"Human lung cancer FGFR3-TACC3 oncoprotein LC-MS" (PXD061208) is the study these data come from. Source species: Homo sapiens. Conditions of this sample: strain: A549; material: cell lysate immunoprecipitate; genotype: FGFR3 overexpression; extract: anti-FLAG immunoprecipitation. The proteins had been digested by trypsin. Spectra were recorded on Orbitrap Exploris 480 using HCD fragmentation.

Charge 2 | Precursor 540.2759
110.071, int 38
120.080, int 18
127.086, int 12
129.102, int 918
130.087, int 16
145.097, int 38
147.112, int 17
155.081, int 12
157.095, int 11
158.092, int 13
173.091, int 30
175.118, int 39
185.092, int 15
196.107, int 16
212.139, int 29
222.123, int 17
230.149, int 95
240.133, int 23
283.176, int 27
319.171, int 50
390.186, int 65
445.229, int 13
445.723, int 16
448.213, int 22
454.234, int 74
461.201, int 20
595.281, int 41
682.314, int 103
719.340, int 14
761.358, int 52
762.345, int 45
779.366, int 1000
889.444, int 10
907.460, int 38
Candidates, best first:
1. ATKPSFESGR: 99%
PTMs: none; Molecular formula: C46H74N14O16; Calculated mass: 1078.5407 Da; Precursor mass error: -3.2 ppm; Explained intensity: 64%; Protein: RNA-binding motif protein, X chromosome (RBMX, P38159); Taxon: Homo sapiens; Peptide ends: one end was not made by the enzyme
Fragment assignments: 120.08 [F immonium]; 145.10 [a2]; 155.08 [b2-H2O]; 157.10 [int. PS-CO]; 158.09 [y1-NH3]; 173.09 [b2]; 175.12 [y1]; 185.09 [int. PS]; 212.14 [int. TK-H2O]; 230.15 [int. TK]; 283.18 [b3-H2O]; 319.17 [y3]; 390.19 [y7^2+]; 445.23 [y8-H2O^2+]; 445.72 [y8-NH3^2+]; 448.21 [y4]; 454.23 [y8^2+]; 461.20 [int. PSFE]; 595.28 [y5]; 682.31 [y6]; 761.36 [y7-H2O]; 762.35 [y7-NH3]; 779.37 [y7]; 889.44 [y8-H2O]; 907.46 [y8]